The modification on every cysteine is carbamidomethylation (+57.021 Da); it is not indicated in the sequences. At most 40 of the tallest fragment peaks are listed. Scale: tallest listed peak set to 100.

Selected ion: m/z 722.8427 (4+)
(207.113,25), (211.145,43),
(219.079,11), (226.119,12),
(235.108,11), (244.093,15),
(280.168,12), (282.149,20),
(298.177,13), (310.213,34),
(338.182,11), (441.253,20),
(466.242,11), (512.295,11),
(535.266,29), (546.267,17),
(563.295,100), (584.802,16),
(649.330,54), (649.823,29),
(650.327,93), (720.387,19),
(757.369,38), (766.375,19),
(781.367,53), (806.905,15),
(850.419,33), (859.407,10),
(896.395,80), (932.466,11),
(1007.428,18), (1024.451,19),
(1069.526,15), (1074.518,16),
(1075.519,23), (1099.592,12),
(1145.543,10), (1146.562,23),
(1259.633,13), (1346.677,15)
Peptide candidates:
1. [+26.0157]-AIVMAHAPDHVEFSVSFQDMSPQYR	0.90
PTMs: an acetaldehyde adduct on the N-terminus | Calculated mass: 2887.3422 Da | Bonds covered: 16 of 24 | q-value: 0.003 | Neutral mass: 2887.342 Da | Order not shown by the fragments: A1-I2, H6-A7, P8-D9, E12-S14, V15-F17, Y24-R25
Peak assignments: 338.182 y2; 466.242 y3; 563.295 y4; 282.149 y4^2+; 650.327 y5; 781.367 y6; 896.395 y7; 1024.451 y8; 211.145 b2; 310.213 b3; 441.253 b4; 512.295 b5; 720.387 b7; 932.466 b9; 1069.526 b10; 535.266 b10^2+; 584.802 b11^2+; 766.375 b14^2+; 546.267 y4-NH3; 1007.428 y8-NH3; 757.369 b14-H2O^2+; 806.905 b15-H2O^2+; 850.419 b16-H2O^2+; 207.113 FS-CO internal; 219.079 MS internal; 226.119 PQ internal; 235.108 FS internal; 244.093 QD internal

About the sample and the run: Sample species: Bombyx mori. The sample: material: whole animal; time: egg, freshly laid (white); stage: egg. Peptides were generated by digestion with trypsin. The spectra come from Orbitrap Exploris 480, and fragmentation was by HCD.